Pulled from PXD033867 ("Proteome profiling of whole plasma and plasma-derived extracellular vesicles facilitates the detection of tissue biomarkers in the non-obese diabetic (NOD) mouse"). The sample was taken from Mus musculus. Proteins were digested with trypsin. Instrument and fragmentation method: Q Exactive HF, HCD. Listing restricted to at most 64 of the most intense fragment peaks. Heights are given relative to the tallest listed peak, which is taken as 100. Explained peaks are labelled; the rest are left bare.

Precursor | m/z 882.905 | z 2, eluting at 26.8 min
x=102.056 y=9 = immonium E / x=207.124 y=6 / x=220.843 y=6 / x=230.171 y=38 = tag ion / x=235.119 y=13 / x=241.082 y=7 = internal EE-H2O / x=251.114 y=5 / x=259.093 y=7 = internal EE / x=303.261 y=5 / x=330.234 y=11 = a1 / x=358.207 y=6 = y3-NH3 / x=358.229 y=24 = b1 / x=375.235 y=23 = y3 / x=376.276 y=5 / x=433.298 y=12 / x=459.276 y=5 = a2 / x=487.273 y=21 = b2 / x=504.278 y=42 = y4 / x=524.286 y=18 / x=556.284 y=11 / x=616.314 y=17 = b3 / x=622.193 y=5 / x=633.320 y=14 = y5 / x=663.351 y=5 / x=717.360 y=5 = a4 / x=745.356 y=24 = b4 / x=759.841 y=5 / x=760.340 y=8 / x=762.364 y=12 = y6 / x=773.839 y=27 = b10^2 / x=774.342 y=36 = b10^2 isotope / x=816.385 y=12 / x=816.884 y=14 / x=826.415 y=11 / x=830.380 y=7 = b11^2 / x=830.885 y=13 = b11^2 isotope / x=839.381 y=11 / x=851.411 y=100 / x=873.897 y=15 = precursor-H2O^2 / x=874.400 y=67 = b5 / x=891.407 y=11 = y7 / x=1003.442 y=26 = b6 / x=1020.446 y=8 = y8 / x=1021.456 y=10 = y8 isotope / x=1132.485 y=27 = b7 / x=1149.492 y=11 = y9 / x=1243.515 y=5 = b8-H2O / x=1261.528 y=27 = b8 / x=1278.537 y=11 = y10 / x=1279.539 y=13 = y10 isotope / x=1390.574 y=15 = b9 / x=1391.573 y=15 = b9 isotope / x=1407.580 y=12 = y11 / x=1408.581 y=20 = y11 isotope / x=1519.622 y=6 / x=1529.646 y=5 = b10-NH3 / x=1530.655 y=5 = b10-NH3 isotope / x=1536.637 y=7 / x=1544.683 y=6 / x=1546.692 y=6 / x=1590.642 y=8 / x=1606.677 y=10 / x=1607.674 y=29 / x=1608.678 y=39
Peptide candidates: {"[+229.1629]-QEEEEEEEERLS": 0.99}
Chemical formula: C68[13C]4H114N17[15N]O33
Calculated mass: 1763.7900 Da
Matched intensity: 64%
Bonds covered: 11 of 11
Protein: Chromogranin-A (Chga, P26339)
Residues: 339-350
Cleavage: one end was not made by the enzyme